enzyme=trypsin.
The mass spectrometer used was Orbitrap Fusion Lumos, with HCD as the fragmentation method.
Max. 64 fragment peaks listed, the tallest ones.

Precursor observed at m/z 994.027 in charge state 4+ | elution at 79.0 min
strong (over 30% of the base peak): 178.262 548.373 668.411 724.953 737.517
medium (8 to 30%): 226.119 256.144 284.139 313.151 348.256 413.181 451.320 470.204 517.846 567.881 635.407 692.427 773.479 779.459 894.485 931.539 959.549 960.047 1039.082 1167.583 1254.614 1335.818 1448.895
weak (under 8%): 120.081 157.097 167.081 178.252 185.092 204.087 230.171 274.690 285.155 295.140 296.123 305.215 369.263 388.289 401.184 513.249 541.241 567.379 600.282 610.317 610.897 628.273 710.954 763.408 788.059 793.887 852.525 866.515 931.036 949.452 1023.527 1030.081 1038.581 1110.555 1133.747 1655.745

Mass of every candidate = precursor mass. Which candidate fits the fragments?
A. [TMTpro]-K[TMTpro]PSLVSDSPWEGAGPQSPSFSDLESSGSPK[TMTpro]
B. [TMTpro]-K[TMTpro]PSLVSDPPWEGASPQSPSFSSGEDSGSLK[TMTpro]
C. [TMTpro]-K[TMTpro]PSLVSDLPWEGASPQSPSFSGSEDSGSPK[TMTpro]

C
Tally of matched b and y ions: 14 for A, 9 for B and 27 for C.

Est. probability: 0.99
Annotation: [(451.320, "y1"), (548.373, "y2"), (274.690, "y2++"), (635.407, "y3"), (692.427, "y4"), (779.459, "y5"), (894.485, "y6"), (1023.527, "y7"), (1110.555, "y8"), (1167.583, "y9"), (1254.614, "y10"), (949.452, "y16++"), (737.517, "b1"), (369.263, "b1++"), (517.846, "b4++"), (1133.747, "b5"), (567.379, "b5++"), (610.897, "b6++"), (1335.818, "b7"), (668.411, "b7++"), (1448.895, "b8"), (724.953, "b8++"), (773.479, "b9++"), (866.515, "b10++"), (931.036, "b11++"), (959.549, "b12++"), (1038.581, "b14++"), (1030.081, "b14-NH3++"), (157.097, "int(PS-CO)"), (167.081, "int(PS-H2O)"), (185.092, "int(PS)"), (226.119, "int(PQ)"), (256.144, "int(PW-CO)"), (284.139, "int(PW)"), (295.140, "int(SPQ-H2O)"), (313.151, "int(SPQ)"), (413.181, "int(PWE)"), (470.204, "int(PWEG)"), (541.241, "int(PWEGA)"), (628.273, "int(PWEGAS)"), (120.081, "imm F"), (305.215, "intact tag"), (567.881, "b5++ isotope"), (931.539, "b11++ isotope"), (960.047, "b12++ isotope"), (1039.082, "b14++ isotope")]